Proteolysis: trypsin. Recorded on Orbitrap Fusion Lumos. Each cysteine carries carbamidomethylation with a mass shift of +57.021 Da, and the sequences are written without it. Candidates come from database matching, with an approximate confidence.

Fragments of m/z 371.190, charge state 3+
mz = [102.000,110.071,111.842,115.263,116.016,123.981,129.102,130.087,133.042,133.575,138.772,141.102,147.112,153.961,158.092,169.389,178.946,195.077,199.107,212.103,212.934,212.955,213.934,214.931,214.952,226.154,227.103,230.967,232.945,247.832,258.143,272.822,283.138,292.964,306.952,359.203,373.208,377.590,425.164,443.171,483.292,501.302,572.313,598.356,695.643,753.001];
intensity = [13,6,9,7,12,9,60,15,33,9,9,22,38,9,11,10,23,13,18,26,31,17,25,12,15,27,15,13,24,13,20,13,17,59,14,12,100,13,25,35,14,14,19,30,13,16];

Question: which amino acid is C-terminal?
K (lysine).

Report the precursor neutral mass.
1110.548 Da; that is (m/z − 1.00728) times 3.

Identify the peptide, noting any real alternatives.
CPNAAPKPEK
Confidence in the match: very high, 99%
Not ruled out: none in contention

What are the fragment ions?
129.102 y1-H2O, 130.087 y1-NH3, 133.042 a1, 147.112 y1, 258.143 y2-H2O, 283.138 int(PNA), 373.208 y3, 425.164 b4-H2O, 443.171 b4, 483.292 y4-H2O, 501.302 y4, 598.356 y5

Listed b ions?
b4.

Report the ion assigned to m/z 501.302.
m/z 501.302 represents y4, namely the last 4 residues (KPEK), charge 1+.

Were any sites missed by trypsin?
No missed sites.